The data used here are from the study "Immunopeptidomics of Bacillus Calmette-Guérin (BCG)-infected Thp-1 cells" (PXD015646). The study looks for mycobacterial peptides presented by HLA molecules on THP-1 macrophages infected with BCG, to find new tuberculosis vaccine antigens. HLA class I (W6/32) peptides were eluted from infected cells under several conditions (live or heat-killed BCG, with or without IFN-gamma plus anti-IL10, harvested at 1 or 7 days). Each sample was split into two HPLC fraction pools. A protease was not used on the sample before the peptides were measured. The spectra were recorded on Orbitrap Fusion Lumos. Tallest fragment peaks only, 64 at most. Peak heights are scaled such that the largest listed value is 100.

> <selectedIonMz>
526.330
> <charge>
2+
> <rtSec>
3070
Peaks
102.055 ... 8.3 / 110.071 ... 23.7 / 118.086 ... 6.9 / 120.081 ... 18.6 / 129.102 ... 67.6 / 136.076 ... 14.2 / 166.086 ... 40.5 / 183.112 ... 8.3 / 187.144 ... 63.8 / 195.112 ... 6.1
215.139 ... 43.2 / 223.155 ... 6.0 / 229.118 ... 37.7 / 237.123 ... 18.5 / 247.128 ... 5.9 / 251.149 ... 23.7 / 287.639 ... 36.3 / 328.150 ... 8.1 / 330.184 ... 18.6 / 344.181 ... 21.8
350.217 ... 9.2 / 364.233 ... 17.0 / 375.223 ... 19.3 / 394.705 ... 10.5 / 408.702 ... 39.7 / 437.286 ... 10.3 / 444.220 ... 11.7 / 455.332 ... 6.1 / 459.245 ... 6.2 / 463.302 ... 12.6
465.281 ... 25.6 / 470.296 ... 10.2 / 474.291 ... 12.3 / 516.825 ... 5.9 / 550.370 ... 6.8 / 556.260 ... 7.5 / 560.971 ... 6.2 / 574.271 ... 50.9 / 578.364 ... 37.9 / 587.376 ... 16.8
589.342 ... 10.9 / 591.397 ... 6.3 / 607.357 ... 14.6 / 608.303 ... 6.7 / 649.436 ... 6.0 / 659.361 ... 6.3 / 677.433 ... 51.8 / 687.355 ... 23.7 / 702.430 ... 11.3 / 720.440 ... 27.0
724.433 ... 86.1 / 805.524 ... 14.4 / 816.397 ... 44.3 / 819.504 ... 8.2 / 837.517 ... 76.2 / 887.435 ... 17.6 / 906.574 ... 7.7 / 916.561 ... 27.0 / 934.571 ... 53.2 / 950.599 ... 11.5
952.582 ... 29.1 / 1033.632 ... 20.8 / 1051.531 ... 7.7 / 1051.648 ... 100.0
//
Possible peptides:
* TLLHLVKEV (prob. 0.99)
Mods: none
Chemical formula: C49H86N12O13
Calculated mass: 1050.6437 Da
Share of listed intensity explained: 57%
Cleavages seen: 8 of 8
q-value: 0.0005
Residues the ladder does not order: none
Peak labels: p at 1051.648 | y6 at 724.433 | y7 at 837.517 | a2 at 187.144 | b8 at 934.571 | b6 at 677.433 | b2 at 215.139 | b5 at 578.364 | y2-H2O at 229.118 | b8-H2O at 916.561 | b4 at 465.281 | int. LH at 251.149 | immonium H at 110.071 | y3 at 375.223 | int. LLH at 364.233 | y5 at 587.376 | b7 at 805.524 | int. LHLV at 463.302 | y4 at 474.291 | y8 at 950.599 | a4 at 437.286 | int. LVKE at 470.296 | int. HLV at 350.217 | immonium E at 102.055 | y7-H2O at 819.504 | a8 at 906.574 | y1 at 118.086 | a5 at 550.370 | a6 at 649.436 | int. LH-CO at 223.155 | y2 at 247.128